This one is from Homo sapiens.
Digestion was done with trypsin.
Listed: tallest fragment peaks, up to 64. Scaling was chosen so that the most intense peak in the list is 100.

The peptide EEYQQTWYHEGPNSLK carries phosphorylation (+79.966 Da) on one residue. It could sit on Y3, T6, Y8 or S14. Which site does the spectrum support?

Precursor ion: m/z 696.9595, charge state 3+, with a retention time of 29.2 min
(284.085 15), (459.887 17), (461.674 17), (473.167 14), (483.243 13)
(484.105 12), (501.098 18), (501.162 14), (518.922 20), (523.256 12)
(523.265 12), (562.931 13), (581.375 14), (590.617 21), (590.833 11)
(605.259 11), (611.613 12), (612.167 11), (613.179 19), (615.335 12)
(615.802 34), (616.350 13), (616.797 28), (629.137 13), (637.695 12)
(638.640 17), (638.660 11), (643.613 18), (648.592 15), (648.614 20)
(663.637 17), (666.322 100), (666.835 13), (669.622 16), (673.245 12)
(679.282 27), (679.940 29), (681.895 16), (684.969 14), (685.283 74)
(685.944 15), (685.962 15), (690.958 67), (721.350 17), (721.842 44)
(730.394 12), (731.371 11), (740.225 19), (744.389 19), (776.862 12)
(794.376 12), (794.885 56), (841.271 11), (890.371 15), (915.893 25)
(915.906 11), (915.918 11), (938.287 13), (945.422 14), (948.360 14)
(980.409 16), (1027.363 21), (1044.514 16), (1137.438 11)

Position of the modification: Y3. Written out: EEY[Phospho]QQTWYHEGPNSLK. Y3 accounts for y11 2+ at 666.322 and y13 2+ at 794.376, which T6 cannot do. Fits Y3, not Y8: y10 2+ at 615.802, y11 2+ at 666.322 and y9 at 1044.514. Ion evidence (y10 2+ at 615.802, y11 2+ at 666.322 and y7 at 744.389) fits Y3, not S14.

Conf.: 99%
What each peak is:
* 615.335 = y6
* 744.389 = y7
* 1044.514 = y9
* 615.802 = y10 2+
* 666.322 = y11 2+
* 794.376 = y13 2+
* 915.893 = y14 2+
* 980.409 = y15 2+
* 673.245 = b9 2+
* 721.350 = y12-H2O 2+
* 721.842 = y12-NH3 2+
* 484.105 = b3-H2O
* 612.167 = b4-H2O
* 740.225 = b5-H2O
* 841.271 = b6-H2O
* 1027.363 = b7-H2O
* 690.958 = precursor-H2O 3+